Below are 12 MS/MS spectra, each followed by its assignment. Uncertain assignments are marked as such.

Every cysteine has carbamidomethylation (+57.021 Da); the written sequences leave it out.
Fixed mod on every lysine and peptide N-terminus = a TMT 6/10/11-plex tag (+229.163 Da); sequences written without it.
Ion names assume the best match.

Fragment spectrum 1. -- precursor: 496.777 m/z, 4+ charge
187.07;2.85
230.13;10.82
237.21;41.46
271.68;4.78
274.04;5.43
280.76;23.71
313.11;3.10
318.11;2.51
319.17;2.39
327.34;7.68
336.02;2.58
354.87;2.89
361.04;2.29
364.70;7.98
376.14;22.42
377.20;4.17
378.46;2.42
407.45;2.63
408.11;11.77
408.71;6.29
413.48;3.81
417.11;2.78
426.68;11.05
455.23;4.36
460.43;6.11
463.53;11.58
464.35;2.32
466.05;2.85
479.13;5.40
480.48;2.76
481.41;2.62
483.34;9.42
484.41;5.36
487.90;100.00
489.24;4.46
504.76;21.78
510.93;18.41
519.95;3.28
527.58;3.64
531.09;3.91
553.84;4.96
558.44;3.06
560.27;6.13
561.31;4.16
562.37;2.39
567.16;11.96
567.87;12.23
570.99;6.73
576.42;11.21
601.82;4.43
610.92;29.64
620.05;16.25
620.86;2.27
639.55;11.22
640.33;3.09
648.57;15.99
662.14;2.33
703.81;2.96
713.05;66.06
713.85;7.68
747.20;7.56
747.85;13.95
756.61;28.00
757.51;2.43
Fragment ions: 713.05 [b11 2+], 237.21 [y2 2+], 610.92 [b9-H2O 2+], 756.61 [b12 2+], 280.76 [y3 2+], 376.14 [y1], 510.93 [b7-H2O 2+], 620.05 [b9 2+], 648.57 [b10 2+], 747.85 [b12-NH3 2+ or b12-H2O 2+], 639.55 [b10-H2O 2+], 576.42 [b8 2+], 570.99 [b9-H3PO4 2+], 560.27 [y3], 377.20 [y1 isotope], 527.58 [b8-H3PO4 2+]
Match: RGSLTLT[Phospho]ISGESPK - weak or RGS[Phospho]LTLTISGESPK - very weak or RGSLTLTIS[Phospho]GESPK - very weak or RGSLT[Phospho]LTISGESPK - very weak
The fragments leave the site open.
Precursor neutral mass: 1983.079 Da

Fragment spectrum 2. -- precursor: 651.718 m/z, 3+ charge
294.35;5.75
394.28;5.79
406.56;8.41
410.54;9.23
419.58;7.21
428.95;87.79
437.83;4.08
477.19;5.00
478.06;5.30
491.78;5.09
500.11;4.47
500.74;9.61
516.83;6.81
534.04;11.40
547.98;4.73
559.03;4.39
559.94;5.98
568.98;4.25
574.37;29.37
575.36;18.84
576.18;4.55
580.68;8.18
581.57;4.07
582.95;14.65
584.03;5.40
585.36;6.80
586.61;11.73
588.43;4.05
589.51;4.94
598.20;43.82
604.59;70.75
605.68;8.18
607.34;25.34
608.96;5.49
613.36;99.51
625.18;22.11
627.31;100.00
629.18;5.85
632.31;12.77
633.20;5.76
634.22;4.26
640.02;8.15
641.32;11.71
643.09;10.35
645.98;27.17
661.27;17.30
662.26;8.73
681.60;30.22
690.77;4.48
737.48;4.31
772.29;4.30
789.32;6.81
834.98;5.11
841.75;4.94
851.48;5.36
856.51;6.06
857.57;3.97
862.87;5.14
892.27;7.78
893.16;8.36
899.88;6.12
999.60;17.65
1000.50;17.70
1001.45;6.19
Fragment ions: 428.95 [b4-H3PO4 2+], 598.20 [b7-H3PO4 2+], 681.60 [b8-H2O 2+], 574.37 [y3], 645.98 [precursor-H2O 3+], 999.60 [y7], 661.27 [y4], 582.95 [b6 2+], 641.32 [b8-H3PO4 2+], 534.04 [b6-H3PO4 2+], 500.74 [y7 2+], 662.26 [y4 isotope], 585.36 [y9-H3PO4 2+], 856.51 [b4-H3PO4], 857.57 [b4-H3PO4 isotope]
Match: KVTS[Phospho]PLQSPTK - very strong
Modifications: phosphorylation on S4
Precursor neutral mass: 1952.132 Da

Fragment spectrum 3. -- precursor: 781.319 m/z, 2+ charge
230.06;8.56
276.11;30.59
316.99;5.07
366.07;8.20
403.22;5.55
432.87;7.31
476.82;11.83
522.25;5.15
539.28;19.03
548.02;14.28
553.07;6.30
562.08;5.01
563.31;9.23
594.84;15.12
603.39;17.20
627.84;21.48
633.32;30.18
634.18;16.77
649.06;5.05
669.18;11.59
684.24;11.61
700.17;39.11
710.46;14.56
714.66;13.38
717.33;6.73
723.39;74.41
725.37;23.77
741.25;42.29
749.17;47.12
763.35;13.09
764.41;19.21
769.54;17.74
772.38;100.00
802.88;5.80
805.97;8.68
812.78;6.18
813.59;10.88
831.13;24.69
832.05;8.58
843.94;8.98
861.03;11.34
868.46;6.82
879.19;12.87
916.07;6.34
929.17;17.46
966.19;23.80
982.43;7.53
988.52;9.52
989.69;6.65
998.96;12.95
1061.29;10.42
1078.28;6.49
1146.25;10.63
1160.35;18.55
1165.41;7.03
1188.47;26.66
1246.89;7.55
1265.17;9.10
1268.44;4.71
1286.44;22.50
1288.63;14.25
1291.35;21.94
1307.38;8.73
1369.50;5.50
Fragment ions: 772.38 [precursor-H2O 2+], 700.17 [b4], 276.11 [y2], 633.32 [y6], 1188.47 [b11-H3PO4], 831.13 [b7-H3PO4], 1286.44 [b11], 929.17 [b7], 1061.29 [y11-NH3], 832.05 [b7-H3PO4 isotope], 982.43 [b8-H2O], 1165.41 [y12], 1078.28 [y11], 553.07 [b3-H2O], 403.22 [y8 2+], 1369.50 [b12-H2O], 316.99 [y6 2+], 562.08 [y5], 1268.44 [b11-H2O]
Match: S[Phospho]SSEGGDAGNDTR - weak or SS[Phospho]SEGGDAGNDTR - weak or SSS[Phospho]EGGDAGNDTR - very weak
The fragments leave the site open.
Precursor neutral mass: 1560.623 Da

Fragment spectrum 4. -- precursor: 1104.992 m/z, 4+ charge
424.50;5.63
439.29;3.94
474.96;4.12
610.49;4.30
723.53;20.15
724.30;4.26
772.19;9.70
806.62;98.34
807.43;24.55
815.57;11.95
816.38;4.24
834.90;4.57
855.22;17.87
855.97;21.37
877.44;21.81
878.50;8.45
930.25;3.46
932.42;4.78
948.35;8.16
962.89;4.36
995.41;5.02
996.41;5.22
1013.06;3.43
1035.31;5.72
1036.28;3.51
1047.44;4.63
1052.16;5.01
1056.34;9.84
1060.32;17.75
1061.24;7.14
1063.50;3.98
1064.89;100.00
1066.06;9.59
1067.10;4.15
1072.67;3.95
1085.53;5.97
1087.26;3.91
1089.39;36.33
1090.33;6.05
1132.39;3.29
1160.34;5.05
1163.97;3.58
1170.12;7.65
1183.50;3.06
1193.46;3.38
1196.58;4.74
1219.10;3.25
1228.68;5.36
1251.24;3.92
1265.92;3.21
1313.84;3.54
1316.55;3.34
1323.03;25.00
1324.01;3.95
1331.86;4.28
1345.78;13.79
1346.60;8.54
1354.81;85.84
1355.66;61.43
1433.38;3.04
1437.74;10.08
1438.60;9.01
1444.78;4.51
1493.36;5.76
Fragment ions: none
Match: unidentified
Precursor neutral mass: 4415.939 Da

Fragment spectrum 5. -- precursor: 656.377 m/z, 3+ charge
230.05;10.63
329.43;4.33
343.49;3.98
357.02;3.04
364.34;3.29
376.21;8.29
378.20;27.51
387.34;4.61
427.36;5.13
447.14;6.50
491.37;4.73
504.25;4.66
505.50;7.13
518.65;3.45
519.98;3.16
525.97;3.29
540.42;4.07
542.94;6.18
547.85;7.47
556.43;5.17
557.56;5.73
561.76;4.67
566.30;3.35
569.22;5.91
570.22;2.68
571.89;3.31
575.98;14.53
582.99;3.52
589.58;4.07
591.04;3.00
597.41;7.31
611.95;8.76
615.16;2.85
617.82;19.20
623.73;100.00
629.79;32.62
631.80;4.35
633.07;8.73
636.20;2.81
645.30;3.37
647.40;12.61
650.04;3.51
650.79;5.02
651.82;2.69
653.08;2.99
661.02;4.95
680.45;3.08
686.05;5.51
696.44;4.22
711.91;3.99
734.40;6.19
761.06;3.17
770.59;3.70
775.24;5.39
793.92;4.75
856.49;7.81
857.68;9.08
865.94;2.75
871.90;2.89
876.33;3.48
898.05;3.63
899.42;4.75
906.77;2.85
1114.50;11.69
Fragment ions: 623.73 [precursor-H3PO4 3+], 378.20 [b3-H3PO4 2+], 575.98 [y3], 647.40 [b8-H3PO4 2+ or y4], 1114.50 [y8], 611.95 [b7-H3PO4 2+], 376.21 [y1], 547.85 [b6-H3PO4 2+], 447.14 [y2], 775.24 [y5], 491.37 [b5-H3PO4 2+], 696.44 [b8 2+], 711.91 [b9-H3PO4 2+]
Match: VKS[Phospho]PELQAEAK - very strong
Modifications: phosphorylation on S3
Precursor neutral mass: 1966.109 Da

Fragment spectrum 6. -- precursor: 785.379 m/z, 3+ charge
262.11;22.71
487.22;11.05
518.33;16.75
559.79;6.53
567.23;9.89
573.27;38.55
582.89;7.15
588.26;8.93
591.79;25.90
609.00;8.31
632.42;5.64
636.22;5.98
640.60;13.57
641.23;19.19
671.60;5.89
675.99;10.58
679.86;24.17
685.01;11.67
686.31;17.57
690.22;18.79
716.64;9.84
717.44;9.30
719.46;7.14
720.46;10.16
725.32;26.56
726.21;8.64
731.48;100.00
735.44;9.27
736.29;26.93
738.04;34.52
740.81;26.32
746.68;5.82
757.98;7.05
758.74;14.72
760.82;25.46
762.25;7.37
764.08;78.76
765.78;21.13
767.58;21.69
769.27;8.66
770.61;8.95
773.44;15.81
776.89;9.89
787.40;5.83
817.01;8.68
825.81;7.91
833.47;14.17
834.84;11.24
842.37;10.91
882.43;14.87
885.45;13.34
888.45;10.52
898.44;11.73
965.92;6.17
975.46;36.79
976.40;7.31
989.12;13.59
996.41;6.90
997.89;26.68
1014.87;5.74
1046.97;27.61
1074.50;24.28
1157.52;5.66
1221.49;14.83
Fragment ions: 573.27 [y5], 975.46 [y9], 1046.97 [b17 2+], 997.89 [b17-H3PO4 2+], 591.79 [b9-H3PO4 2+], 1074.50 [y10], 679.86 [y12 2+], 262.11 [y2], 641.23 [b9 2+ or b10-H3PO4 2+], 690.22 [b10 2+], 686.31 [y6], 518.33 [b8-H3PO4 2+], 882.43 [b14-H2O 2+], 1221.49 [y11], 885.45 [y16 2+], 898.44 [b7-H3PO4], 685.01 [b11-H3PO4 2+], 834.84 [b13 2+ or y15 2+], 487.22 [b3-H3PO4], 842.37 [b14-H3PO4 2+], 888.45 [y8], 720.46 [y13-H2O 2+], 567.23 [b3-H2O or b8 2+], 735.44 [b12-H3PO4 2+], 588.26 [b4-H3PO4], 976.40 [y9 isotope], 996.41 [b7], 787.40 [y7]
Match: STS[Phospho]TPNVHM[Oxidation]VSTTLPVDSR - weak or S[Phospho]TSTPNVHM[Oxidation]VSTTLPVDSR - very weak or STST[Phospho]PNVHM[Oxidation]VSTTLPVDSR - very weak or ST[Phospho]STPNVHM[Oxidation]VSTTLPVDSR - very weak
The fragments leave the site open.
Precursor neutral mass: 2353.115 Da

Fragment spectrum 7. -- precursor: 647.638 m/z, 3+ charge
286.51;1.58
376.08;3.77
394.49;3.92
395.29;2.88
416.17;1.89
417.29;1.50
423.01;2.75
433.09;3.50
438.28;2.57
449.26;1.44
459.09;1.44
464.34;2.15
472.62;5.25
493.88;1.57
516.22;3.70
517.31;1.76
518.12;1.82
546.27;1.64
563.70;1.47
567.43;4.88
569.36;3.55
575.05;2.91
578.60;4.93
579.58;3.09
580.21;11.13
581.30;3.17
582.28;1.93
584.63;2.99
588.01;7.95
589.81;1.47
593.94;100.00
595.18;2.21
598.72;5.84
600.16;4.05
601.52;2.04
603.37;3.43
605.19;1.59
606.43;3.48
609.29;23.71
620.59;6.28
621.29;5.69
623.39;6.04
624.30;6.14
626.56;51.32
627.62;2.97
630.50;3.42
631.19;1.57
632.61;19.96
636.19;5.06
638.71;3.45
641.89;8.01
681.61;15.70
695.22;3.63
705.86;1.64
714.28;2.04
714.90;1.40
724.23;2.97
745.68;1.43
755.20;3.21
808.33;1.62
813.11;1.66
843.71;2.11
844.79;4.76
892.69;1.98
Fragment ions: none
Match: no confident match
Precursor neutral mass: 1939.892 Da

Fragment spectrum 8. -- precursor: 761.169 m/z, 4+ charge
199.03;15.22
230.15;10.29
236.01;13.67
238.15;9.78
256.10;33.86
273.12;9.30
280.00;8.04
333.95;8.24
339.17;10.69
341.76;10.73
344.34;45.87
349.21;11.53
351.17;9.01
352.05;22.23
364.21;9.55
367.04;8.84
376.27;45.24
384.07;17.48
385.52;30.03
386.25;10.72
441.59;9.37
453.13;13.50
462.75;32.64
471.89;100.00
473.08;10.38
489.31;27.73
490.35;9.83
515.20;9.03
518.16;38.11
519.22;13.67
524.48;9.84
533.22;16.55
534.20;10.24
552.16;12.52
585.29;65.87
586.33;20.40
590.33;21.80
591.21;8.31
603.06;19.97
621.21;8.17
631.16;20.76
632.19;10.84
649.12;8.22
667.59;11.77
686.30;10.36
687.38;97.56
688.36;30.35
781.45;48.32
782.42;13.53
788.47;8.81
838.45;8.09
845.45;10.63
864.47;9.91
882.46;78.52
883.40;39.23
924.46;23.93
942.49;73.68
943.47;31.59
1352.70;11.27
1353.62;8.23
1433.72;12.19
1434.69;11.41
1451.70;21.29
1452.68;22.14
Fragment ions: 471.89 [y7 2+], 687.38 [y4], 882.46 [b6], 942.49 [y7], 585.29 [b3], 781.45 [b5], 344.34 [y4 2+], 376.27 [y1], 883.40 [b6 isotope], 943.47 [y7 isotope], 688.36 [y4 isotope], 489.31 [y2], 924.46 [y7-H2O], 1452.68 [b12 isotope], 590.33 [y3], 1451.70 [b12], 586.33 [b3 isotope], 782.42 [b5 isotope], 1433.72 [b12-H2O], 1434.69 [b12-H2O isotope], 1352.70 [b11], 341.76 [b4 2+], 845.45 [y6], 864.47 [b6-H2O], 490.35 [y2 isotope], 788.47 [y5], 591.21 [y3 isotope], 1353.62 [b11 isotope]
Match: IEIPVTPTGQSVPSS[Phospho]PSIPGTPTLK - weak or IEIPVTPTGQSVPSSPS[Phospho]IPGTPTLK - very weak or IEIPVTPTGQSVPS[Phospho]SPSIPGTPTLK - very weak or IEIPVTPTGQSVPSSPSIPGT[Phospho]PTLK - very weak
The fragments leave the site open.
Precursor neutral mass: 3040.647 Da

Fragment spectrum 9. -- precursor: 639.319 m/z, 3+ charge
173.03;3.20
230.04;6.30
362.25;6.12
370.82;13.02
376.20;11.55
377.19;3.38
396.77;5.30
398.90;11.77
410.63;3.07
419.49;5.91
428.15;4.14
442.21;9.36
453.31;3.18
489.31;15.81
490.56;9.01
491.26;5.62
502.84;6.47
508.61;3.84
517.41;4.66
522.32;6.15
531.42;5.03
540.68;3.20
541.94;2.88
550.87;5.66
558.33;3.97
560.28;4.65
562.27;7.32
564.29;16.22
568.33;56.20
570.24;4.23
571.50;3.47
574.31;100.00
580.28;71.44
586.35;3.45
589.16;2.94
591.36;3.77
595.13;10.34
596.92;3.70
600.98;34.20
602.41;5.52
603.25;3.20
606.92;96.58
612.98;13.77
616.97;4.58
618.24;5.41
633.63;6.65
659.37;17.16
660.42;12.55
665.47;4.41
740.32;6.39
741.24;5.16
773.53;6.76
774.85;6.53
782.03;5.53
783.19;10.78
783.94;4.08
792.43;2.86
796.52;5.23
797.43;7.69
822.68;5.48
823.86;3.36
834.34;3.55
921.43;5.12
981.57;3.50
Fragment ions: 574.31 [y8 2+], 606.92 [precursor-H3PO4 3+], 580.28 [b8-H3PO4 2+], 659.37 [y4], 489.31 [y2], 398.90 [y5 2+], 376.20 [y1], 442.21 [y6 2+], 490.56 [y7 2+], 602.41 [y3], 796.52 [y5], 665.47 [b10-H3PO4 2+], 377.19 [y1 isotope]
Match: S[Phospho]RESS[Phospho]PSHGLLK - weak or SRES[Phospho]S[Phospho]PSHGLLK - very weak or S[Phospho]RES[Phospho]SPSHGLLK - very weak
The fragments leave the site open.
Precursor neutral mass: 1914.935 Da

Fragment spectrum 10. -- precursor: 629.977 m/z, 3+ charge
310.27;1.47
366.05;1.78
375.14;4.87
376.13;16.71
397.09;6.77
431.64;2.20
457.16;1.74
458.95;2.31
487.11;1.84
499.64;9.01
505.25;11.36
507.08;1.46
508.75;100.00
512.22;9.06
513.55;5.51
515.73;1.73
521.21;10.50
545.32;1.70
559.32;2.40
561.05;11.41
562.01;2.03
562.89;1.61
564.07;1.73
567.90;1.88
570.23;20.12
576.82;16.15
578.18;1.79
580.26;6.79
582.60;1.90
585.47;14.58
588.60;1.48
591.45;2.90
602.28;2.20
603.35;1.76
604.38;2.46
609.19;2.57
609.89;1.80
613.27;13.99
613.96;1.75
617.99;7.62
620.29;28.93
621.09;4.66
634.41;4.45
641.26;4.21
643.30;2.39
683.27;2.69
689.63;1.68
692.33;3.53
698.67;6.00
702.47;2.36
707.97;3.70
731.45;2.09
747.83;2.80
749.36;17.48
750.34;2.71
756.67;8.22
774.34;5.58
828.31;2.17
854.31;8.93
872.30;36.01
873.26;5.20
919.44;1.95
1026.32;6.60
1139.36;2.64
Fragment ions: 508.75 [y7 2+], 872.30 [b5], 620.29 [y3], 570.23 [b8 2+], 749.36 [y4], 376.13 [y1], 505.25 [y2], 521.21 [b8-H3PO4 2+], 499.64 [y7-H2O 2+], 854.31 [b5-H2O], 756.67 [b11 2+], 1026.32 [b7], 774.34 [b5-H3PO4], 873.26 [b5 isotope], 375.14 [y4 2+], 707.97 [b11-H3PO4 2+], 692.33 [b10 2+], 747.83 [b11-H2O 2+], 750.34 [y4 isotope], 683.27 [b10-H2O 2+], 1139.36 [b8], 559.32 [y8 2+], 643.30 [b10-H3PO4 2+], 602.28 [y3-H2O], 431.64 [y5 2+], 919.44 [y6]
Match: LTS[Phospho]CTPGLEDEK - moderate or LT[Phospho]SCTPGLEDEK - very weak
The fragments leave the site open.
Precursor neutral mass: 1886.909 Da

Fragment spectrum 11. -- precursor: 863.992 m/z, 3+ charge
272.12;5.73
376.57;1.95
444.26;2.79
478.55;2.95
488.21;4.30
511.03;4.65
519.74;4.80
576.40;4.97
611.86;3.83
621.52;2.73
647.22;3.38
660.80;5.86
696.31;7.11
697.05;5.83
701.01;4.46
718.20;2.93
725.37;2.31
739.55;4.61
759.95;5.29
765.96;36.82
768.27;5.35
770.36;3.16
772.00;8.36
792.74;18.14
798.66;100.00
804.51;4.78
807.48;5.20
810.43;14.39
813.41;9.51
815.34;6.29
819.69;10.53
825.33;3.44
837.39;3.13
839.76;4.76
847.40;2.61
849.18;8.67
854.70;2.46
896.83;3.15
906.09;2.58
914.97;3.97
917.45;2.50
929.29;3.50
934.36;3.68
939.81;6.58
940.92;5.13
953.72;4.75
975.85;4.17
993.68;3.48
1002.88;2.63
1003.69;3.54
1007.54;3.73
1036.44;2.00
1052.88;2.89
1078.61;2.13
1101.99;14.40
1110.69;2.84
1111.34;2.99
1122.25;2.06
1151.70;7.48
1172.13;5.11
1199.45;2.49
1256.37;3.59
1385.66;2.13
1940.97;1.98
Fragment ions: 696.31 [b10 2+], 660.80 [b9 2+], 272.12 [y2], 511.03 [b7-H3PO4 2+], 488.21 [y4], 611.86 [b9-H3PO4 2+], 934.36 [y8-H3PO4], 929.29 [b14-H3PO4 2+], 647.22 [b10-H3PO4 2+], 837.39 [b12 2+], 1002.88 [b15-H3PO4 2+], 847.40 [y14-H3PO4 2+], 917.45 [y7]
Match: LS[Phospho]SSDRYSDAS[Phospho]DDS[Phospho]FSEPR - very weak or LSSS[Phospho]DRYSDAS[Phospho]DDS[Phospho]FSEPR - very weak or LSS[Phospho]SDRYSDAS[Phospho]DDS[Phospho]FSEPR - very weak or LSSSDRYS[Phospho]DAS[Phospho]DDS[Phospho]FSEPR - very weak
The fragments leave the site open.
Precursor neutral mass: 2588.954 Da

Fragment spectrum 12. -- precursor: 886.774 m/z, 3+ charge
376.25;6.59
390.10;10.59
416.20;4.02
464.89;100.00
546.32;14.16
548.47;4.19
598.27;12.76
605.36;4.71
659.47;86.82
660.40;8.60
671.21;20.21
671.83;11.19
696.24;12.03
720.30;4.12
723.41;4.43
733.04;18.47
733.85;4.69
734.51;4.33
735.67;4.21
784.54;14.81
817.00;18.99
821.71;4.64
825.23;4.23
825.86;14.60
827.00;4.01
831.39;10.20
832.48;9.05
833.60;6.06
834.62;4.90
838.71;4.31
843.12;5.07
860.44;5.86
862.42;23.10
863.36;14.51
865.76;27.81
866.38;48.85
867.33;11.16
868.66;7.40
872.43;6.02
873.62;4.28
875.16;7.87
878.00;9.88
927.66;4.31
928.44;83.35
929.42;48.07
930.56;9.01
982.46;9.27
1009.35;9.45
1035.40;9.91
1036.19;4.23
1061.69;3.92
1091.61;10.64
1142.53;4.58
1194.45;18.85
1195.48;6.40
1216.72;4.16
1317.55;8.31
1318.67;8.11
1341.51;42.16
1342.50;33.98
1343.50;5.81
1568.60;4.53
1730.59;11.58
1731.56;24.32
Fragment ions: 464.89 [y7 2+], 659.47 [y10 2+], 928.44 [y7], 866.38 [b13 2+], 929.42 [y7 isotope], 1341.51 [b10], 1342.50 [b10 isotope], 862.42 [b6-H2O], 671.21 [b10 2+ or b11-H3PO4 2+], 817.00 [b13-H3PO4 2+ or y13-NH3 2+], 1194.45 [b9], 733.04 [y11 2+], 784.54 [b12 2+], 825.86 [y13 2+], 863.36 [b6-H2O isotope], 546.32 [y8 2+], 598.27 [b4-H3PO4], 696.24 [b4], 1730.59 [b13], 1091.61 [b18 2+ or y8], 831.39 [y6], 1009.35 [b7], 982.46 [y16 2+], 1317.55 [y10], 1318.67 [y10 isotope], 376.25 [y1], 1195.48 [b9 isotope], 605.36 [y4], 416.20 [y6 2+]
Match: TVS[Phospho]VPSEGQFPEYPPEGATK - moderate or T[Phospho]VSVPSEGQFPEYPPEGATK - very weak
The fragments leave the site open.
Precursor neutral mass: 2657.300 Da

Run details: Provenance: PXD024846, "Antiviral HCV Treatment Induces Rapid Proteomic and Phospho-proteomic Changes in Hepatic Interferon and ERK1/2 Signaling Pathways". The sample comes from Homo sapiens. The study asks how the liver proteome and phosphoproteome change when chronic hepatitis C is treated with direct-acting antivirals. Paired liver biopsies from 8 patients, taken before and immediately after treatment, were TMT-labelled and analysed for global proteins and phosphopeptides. The experiment used Orbitrap Fusion as its mass spectrometer. Low-resolution MS/MS; allow 0.5 m/z on fragment masses.